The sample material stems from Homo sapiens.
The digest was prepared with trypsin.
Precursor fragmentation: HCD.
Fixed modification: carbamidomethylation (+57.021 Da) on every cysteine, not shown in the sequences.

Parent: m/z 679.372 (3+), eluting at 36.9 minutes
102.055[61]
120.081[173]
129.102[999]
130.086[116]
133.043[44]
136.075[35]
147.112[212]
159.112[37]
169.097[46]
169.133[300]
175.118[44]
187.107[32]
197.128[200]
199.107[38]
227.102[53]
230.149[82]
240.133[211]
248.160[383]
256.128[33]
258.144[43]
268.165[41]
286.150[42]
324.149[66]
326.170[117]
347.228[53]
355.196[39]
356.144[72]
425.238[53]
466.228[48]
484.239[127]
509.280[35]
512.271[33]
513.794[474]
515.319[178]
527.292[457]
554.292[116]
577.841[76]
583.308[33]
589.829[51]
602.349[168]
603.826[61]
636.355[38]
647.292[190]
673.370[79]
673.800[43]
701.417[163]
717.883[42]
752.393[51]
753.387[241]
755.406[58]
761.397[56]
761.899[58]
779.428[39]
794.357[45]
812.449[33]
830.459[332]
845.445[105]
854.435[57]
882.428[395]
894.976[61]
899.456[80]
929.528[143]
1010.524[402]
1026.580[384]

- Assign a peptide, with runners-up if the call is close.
  ERIQPEEKPVEVSPAVTK (high)

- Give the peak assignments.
  y1 = 147.11, y2 = 248.16, y3 = 347.23, y5 = 515.32, y6 = 602.35, y7 = 701.42, y8 = 830.46, y9 = 929.53, y10 = 1026.58, y10(2+) = 513.79, y11(2+) = 577.84, y14(2+) = 755.41, y17(3+) = 636.36, b2 = 286.15, b4 = 527.29, b6 = 753.39, b7 = 882.43, b8 = 1010.52, b9(2+) = 554.29, b10(2+) = 603.83, b12(2+) = 717.88, b13(2+) = 761.40, b15(2+) = 845.45, b16(2+) = 894.98, y1-H2O = 129.10, y1-NH3 = 130.09, y2-H2O = 230.15, y8-H2O = 812.45, b4-H2O = 509.28, b13-H2O(2+) = 752.39, a1 = 102.06, a7 = 854.44, precursor-H2O(3+) = 673.37, internal-VS-CO = 159.11, internal-PA = 169.10, internal-PV-CO = 169.13, internal-VS = 187.11, internal-PV = 197.13, internal-PE-CO = 199.11, internal-PE = 227.10, internal-EK-H2O = 240.13, internal-SPA = 256.13, internal-EK = 258.14, internal-PAV = 268.17, internal-PVE = 326.17, internal-EKP = 355.20, internal-PEE = 356.14, internal-PVEV = 425.24, internal-PEEK = 484.24, internal-PVEVS = 512.27, b13(2+) M+1 = 761.90